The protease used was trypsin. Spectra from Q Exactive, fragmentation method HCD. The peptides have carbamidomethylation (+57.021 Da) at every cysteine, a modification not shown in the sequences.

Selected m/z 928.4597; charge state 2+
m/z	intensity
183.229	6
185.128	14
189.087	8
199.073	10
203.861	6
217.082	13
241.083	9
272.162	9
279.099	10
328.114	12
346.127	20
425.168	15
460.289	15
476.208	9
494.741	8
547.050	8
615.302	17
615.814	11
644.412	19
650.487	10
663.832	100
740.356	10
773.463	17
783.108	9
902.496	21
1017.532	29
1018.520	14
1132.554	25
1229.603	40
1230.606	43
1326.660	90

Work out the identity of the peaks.
mz,ion
460.289,y4
644.412,y6 +AL
773.463,y7 +E
902.496,y8 +E
1017.532,y9 +D
1132.554,y10 +D
1229.603,y11 +P
615.302,y11++
1326.660,y12 +P
663.832,y12++
185.128,b2 +LA
272.162,b3 +S
189.087,internal-SE-CO
199.073,internal-SE-H2O
217.082,internal-SE
328.114,internal-PDD
346.127,internal-SEE
425.168,internal-PPDD
1230.606,y11 isotope

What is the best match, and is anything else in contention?
1. LASEEPPDDEEALATIR [near certain, 99%]

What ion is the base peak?
The peak at m/z 663.832 comes from y12++, that is, the last 12 residues (PPDDEEALATIR), charge 2+.

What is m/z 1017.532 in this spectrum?
The peak at m/z 1017.532 comes from y9, that is, the last 9 residues (DEEALATIR), charge 1+.